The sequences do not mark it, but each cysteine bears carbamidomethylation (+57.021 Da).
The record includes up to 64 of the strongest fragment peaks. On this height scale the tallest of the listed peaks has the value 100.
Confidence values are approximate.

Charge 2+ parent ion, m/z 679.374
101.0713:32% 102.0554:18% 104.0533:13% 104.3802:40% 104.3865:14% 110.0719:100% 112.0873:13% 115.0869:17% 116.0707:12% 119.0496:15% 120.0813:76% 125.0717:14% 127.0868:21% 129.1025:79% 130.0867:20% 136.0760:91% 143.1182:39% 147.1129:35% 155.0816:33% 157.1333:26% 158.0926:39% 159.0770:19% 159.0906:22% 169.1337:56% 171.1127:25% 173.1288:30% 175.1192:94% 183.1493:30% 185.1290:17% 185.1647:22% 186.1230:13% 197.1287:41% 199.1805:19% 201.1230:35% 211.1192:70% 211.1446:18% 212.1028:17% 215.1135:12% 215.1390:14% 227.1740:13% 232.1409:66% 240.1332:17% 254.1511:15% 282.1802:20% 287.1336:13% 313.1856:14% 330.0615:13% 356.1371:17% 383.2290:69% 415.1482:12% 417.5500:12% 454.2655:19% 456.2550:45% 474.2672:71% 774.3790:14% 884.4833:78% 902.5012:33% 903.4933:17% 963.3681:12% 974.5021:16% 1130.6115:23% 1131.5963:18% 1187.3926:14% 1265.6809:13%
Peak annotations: y1 +R at 175.1192; y2 +G at 232.1409; y4 +IE at 474.2672; y8 at 902.5012; y10 +ID at 1130.6115; b4 at 456.2550; b8 at 884.4833; y1-NH3 at 158.0926; y2-NH3 at 215.1135; b2-NH3 at 211.1192; imm. E at 102.0554; imm. R-NH3 at 112.0873
Proposed peptide: ARIDSLLDIEGR
Confidence: strong, 90%
Calculated monoisotopic mass: 1356.7361 Da
Explained intensity: 29%
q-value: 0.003
Protein's organism: Bordetella bronchiseptica
Residues whose order the peaks leave open: A1-R2, I3-D4, S5-D8, I9-E10

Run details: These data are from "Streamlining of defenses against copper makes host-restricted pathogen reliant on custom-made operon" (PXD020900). Sample: Bordetella bronchiseptica. Sample conditions: material: cells; medium: Stainer-Scholte medium. The protein sample was treated with trypsin for digestion. Data acquired on Q Exactive.